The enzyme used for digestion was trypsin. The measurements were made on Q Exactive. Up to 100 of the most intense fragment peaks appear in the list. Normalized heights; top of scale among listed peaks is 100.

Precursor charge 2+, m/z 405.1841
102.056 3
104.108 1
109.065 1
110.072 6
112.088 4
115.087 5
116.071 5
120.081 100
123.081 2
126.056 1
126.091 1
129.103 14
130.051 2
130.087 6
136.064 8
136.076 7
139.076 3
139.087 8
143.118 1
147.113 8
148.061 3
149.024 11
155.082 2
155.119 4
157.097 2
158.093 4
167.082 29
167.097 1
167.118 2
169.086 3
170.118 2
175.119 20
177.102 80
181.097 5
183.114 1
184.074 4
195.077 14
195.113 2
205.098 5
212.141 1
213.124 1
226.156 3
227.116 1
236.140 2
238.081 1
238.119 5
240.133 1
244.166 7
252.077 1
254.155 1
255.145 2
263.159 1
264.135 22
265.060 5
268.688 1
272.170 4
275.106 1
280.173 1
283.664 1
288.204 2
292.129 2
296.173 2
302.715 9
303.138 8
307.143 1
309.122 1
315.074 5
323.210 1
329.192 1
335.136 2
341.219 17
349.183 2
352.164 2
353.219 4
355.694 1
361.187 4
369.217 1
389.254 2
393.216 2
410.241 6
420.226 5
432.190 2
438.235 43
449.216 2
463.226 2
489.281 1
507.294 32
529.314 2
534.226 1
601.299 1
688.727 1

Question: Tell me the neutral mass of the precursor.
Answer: The expression (m/z − 1.00728) × 2 evaluates to 808.354 Da.

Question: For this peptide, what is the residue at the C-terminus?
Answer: K = lysine.

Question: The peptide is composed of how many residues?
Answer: It contains 7 residues.

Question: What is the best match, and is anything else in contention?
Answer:
- GFPS[Phospho]PPK (prob. 98%)

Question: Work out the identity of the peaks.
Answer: imm F = 120.081, y(1)-H2O = 129.103, y(1)-NH3 = 130.087, y(1) = 147.113, PP-CO internal = 167.118, a(2) = 177.102, PP internal = 195.113, b(2) = 205.098, y(2)-H2O = 226.156, y(2) = 244.166, PS[Phospho] internal = 265.060, y(5)²⁺ = 303.138, y(3)-H2O = 323.210, y(3) = 341.219, y(4)-H3PO4 = 410.241, y(5)-H3PO4 = 507.294

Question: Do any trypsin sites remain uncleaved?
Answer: None present.

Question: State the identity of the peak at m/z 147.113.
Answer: m/z 147.113, ion y(1), the last residue (K), charge 1+.

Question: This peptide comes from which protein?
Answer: CSI2 protein (NCU04160, Q1K7K2), residues 167 to 173.

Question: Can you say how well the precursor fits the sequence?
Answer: The calculated m/z is 405.1833, so the error is +2.0 ppm.